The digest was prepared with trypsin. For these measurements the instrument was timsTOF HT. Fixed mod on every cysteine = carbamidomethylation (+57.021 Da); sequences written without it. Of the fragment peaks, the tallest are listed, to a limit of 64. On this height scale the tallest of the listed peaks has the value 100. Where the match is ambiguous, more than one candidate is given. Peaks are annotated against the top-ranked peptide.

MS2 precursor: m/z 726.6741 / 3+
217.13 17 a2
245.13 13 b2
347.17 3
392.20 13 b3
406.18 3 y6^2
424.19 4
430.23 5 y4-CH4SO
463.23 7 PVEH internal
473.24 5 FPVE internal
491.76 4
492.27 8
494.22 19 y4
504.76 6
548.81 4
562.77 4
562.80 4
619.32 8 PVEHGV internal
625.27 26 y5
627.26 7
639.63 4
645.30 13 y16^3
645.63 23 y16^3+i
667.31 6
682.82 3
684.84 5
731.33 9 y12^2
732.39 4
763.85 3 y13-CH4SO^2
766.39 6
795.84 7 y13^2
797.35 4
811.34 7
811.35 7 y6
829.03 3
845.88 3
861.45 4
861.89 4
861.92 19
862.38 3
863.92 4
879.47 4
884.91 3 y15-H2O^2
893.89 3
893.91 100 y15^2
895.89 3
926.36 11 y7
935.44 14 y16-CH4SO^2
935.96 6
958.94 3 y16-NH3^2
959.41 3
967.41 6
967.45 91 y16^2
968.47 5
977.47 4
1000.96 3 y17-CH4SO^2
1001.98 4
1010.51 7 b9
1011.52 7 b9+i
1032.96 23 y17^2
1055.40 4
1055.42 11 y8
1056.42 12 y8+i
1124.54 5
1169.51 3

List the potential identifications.
LMFPVEHGVIEDWMAM(ox)EK
Certainty: strong, 95%